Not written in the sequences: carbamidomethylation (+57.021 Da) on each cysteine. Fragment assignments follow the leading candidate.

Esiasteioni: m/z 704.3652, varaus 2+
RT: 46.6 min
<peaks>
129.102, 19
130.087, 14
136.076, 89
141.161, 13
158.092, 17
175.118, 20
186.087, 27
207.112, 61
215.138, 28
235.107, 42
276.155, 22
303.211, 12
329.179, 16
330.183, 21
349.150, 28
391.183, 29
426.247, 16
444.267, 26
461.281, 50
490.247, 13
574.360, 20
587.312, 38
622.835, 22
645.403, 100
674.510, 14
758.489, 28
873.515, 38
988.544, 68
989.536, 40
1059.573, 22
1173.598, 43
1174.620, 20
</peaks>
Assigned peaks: y1 +R at 175.118 | y2 +K at 303.211 | y4 +SA at 461.281 | y5 +I at 574.360 | y6 +A at 645.403 | y7 +I at 758.489 | y8 +D at 873.515 | y9 +D at 988.544 | y10 +A at 1059.573 | y11²⁺ +N at 587.312 | y12²⁺ +A at 622.835 | b2 +YA at 235.107 | b3 +N at 349.150 | y1-NH3 at 158.092 | a2 at 207.112 | int. AN at 186.087 | imm. Y at 136.076
Best match: YANADDIAISAKR [very strong]
Mods: none | Elemental formula: C60H98N18O21 | Precursor error: +0.3 ppm | Share of listed intensity explained: 67% | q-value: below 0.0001 | From protein: Nitroreductase (BATR1942_15900, A0ABN3ZDM7) | Residues: 153-165 | Taxon: Bacillus atrophaeus | Precursor neutral mass: 1406.716 Da

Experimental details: The sample comes from Bacillus atrophaeus ATCC 9372. Conditions of this sample: strain: ATCC 9372; material: spores; extract: SDS-PAGE single band, trypsin digest. Cleaved with trypsin. Data acquired on Q Exactive HF.